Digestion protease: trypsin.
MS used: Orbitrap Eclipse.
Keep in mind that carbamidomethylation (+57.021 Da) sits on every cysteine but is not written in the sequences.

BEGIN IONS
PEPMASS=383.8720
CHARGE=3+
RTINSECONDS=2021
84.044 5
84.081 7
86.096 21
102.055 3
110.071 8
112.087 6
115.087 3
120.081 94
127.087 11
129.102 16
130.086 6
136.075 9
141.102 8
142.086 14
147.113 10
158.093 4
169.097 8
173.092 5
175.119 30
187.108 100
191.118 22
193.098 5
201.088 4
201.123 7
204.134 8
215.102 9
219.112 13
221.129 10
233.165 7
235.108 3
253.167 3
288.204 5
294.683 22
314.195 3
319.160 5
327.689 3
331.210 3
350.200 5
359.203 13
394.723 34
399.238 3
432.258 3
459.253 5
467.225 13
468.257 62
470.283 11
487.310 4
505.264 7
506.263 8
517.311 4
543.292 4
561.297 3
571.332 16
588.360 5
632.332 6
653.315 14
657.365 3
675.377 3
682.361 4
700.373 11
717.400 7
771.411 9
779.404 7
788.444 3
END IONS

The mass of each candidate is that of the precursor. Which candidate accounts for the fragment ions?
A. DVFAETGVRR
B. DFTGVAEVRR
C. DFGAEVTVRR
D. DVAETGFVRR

Final answer: A, DVFAETGVRR. Match counts for b and y ions: 10 for A, 1 for B, 1 for C and 3 for D.

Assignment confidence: very high, 99%
Peak assignments: {"175.119": "y1", "487.310": "y4", "588.360": "y5", "294.683": "y5^2+", "717.400": "y6", "359.203": "y6^2+", "788.444": "y7", "394.723": "y7^2+", "468.257": "y8^2+", "215.102": "b2", "158.093": "y1-17", "314.195": "y2-17", "470.283": "y4-17", "571.332": "y5-17", "700.373": "y6-17", "350.200": "y6-18^2+", "771.411": "y7-17", "459.253": "y8-18^2+", "187.108": "a2", "173.092": "internal AE-28", "191.118": "internal FA-28", "201.088": "internal AE", "219.112": "internal FA", "84.044": "immonium E-18", "102.055": "immonium E", "112.087": "immonium R-17", "120.081": "immonium F"}